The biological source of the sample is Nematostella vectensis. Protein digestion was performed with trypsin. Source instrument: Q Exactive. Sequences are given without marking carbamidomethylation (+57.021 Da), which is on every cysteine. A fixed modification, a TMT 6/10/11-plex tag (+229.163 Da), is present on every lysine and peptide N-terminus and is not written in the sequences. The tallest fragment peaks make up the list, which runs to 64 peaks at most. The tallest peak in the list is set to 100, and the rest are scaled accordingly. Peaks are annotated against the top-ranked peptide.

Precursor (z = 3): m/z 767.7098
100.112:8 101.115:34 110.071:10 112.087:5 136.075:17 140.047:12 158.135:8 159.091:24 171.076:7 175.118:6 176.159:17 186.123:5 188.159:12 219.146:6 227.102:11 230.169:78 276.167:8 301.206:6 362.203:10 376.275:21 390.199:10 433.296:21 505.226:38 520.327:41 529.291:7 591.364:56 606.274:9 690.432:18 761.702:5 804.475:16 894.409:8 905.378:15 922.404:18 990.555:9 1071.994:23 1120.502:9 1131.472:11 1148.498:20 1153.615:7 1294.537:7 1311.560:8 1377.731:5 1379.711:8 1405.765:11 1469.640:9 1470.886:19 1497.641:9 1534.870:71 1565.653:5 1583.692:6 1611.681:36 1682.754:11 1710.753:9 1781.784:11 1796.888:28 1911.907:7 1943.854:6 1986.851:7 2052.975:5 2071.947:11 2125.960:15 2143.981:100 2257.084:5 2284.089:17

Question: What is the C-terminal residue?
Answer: That is lysine (K).

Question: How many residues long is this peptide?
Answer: Residue count: 15.

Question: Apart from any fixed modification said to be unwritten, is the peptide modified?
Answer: No modifications to list.

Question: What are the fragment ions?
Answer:
m/z 376.275: y1 +K
m/z 433.296: y2 +G
m/z 520.327: y3 +S
m/z 591.364: y4 +A
m/z 690.432: y5 +V
m/z 804.475: y6 +N
m/z 990.555: y7 +W
m/z 1153.615: y8 +Y
m/z 1379.711: y10 +PE
m/z 1796.888: y13 +TCR
m/z 1911.907: y14 +D
m/z 390.199: b1 +C
m/z 505.226: b2 +D
m/z 606.274: b3 +T
m/z 922.404: b5 +CR
m/z 1148.498: b7 +PE
m/z 1311.560: b8 +Y
m/z 1497.641: b9 +W
m/z 1611.681: b10 +N
m/z 1710.753: b11 +V
m/z 1781.784: b12 +A
m/z 905.378: b5-NH3
m/z 1131.472: b7-NH3
m/z 1294.537: b8-NH3
m/z 362.203: a1
m/z 894.409: a5
m/z 1120.502: a7
m/z 1469.640: a9
m/z 1583.692: a10
m/z 1682.754: a11
m/z 761.702: parent-H2O^3
m/z 227.102: internal-PE
m/z 112.087: R-NH3 immonium
m/z 136.075: Y immonium
m/z 159.091: W immonium
m/z 230.169: intact tag

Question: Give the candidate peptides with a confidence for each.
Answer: CDTCRPEYWNVASGK [0.99]

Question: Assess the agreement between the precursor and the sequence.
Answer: The error is -0.3 ppm relative to the theoretical m/z of 767.7101.